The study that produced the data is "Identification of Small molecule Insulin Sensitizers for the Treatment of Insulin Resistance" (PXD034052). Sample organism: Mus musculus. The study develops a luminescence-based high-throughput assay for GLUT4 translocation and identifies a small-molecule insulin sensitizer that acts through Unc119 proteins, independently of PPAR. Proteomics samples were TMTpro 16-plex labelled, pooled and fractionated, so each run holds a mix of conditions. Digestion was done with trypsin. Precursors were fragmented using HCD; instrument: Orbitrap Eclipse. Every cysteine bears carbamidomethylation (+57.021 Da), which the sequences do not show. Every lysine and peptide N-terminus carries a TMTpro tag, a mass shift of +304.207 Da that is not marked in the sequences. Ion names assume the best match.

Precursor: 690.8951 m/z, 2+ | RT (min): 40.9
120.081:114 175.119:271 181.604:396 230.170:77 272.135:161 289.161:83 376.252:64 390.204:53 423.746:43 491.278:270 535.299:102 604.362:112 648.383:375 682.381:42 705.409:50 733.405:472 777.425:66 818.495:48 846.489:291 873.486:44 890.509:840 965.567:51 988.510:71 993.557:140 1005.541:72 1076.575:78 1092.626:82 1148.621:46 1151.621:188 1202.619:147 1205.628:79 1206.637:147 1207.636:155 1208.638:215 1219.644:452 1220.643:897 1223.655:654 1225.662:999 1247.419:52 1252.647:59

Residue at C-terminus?
Arginine (R).

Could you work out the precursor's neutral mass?
The calculation (m/z − 1.00728) × 2 returns 1379.776 Da.

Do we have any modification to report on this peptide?
No, nothing to report.

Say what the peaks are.
y1: 175.119
y2: 289.161
y4: 535.299
y5: 648.383
y6: 777.425
y7: 890.509
y8: 1005.541
b1: 376.252
b2: 491.278
b3: 604.362
b4: 733.405
b5: 846.489
b6: 993.557
b7: 1092.626
y2-NH3: 272.135
y7-NH3: 873.486
y8-NH3: 988.510
a4: 705.409
a5: 818.495
a6: 965.567
precursor-NH3^2+: 682.381
int(ELF): 390.204
imm(F): 120.081

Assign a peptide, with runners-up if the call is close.
#1 ADIELFVNR - confident

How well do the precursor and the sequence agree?
We calculate m/z 690.8940, so the error is +1.7 ppm.

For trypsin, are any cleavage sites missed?
No, none.

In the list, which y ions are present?
y1, y2, y4, y5, y6, y7 and y8.

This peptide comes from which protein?
Transmembrane 9 superfamily member 2 (Tm9sf2, P58021), residues 57 to 65.